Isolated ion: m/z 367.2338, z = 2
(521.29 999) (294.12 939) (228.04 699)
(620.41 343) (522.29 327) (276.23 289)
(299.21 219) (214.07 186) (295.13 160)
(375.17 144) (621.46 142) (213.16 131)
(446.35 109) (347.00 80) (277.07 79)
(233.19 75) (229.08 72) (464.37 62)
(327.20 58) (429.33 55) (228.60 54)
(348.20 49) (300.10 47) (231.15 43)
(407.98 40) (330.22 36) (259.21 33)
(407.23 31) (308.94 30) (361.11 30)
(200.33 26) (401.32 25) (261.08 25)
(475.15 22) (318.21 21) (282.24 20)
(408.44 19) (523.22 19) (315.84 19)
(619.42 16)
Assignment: LVGGLFK
Conf.: 0.99
Alternative assignments: none close
Elemental formula: C36H60N8O8
Monoisotopic mass: 732.4534 Da
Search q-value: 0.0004
Assigned peaks: 294.12 -> y2; 407.23 -> y3; 464.37 -> y4; 521.29 -> y5; 620.41 -> y6; 213.16 -> b2; 327.20 -> b4; 276.23 -> y2-H2O; 299.21 -> a4; 522.29 -> y5 iso1; 621.46 -> y6 iso1

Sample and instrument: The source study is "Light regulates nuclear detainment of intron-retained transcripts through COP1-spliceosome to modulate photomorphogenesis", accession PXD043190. Taxonomy: Arabidopsis thaliana. The peptides result from digestion with trypsin. MS/MS on Orbitrap Fusion, fragmentation by HCD. Fragment tolerance: 0.5 m/z.